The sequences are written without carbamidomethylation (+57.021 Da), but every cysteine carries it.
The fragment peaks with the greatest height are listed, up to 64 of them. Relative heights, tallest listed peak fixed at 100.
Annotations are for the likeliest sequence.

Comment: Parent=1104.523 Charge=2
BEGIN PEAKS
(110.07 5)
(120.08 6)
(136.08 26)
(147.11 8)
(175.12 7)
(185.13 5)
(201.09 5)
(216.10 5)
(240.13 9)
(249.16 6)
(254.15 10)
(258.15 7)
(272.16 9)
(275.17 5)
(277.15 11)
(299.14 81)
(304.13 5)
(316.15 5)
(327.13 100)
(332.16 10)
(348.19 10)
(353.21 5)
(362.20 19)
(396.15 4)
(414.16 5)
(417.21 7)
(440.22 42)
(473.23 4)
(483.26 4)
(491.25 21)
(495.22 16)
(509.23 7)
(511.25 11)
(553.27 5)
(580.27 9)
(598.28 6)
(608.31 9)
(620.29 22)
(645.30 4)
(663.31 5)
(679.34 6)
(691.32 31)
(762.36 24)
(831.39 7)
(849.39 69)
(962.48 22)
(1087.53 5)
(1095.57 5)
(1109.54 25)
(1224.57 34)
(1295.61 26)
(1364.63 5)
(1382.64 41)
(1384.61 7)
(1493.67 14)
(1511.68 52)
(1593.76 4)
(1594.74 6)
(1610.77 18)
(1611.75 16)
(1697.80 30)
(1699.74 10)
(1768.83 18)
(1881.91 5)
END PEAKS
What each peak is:
immonium F: 120.08
immonium Y: 136.08
y1: 147.11
int(LA): 185.13
int(AE): 201.09
int(SQ): 216.10
int(YL-CO): 249.16
int(LAS-H2O): 254.15
y2-NH3: 258.15
int(LAS): 272.16
y2: 275.17
int(YL): 277.15
a2: 299.14
int(SVE): 316.15
b2: 327.13
int(YLA): 348.19
y3: 362.20
b3: 440.22
y4-H2O: 473.23
a4: 483.26
y4: 491.25
b4: 511.25
b5-H2O: 580.27
b5: 598.28
y5: 620.29
b6-H2O: 679.34
y6: 691.32
y7: 762.36
y8-H2O: 831.39
y8: 849.39
y9: 962.48
y10: 1109.54
y11: 1224.57
y12: 1295.61
y13-H2O: 1364.63
y13: 1382.64
y14-H2O: 1493.67
y14: 1511.68
y16: 1697.80
y17: 1768.83
y18: 1881.91
Ranking:
- YYLASVESADFISAAEESQK [0.99]
Modified residues: none
Formula: C98H146N22O36
Calculated monoisotopic mass: 2207.0270 Da
Order taken from the database: none

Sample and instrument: The sample was prepared from Bos taurus. Proteolysis was carried out with trypsin. The peptide ions were fragmented by HCD; the mass spectrometer was Q Exactive HF.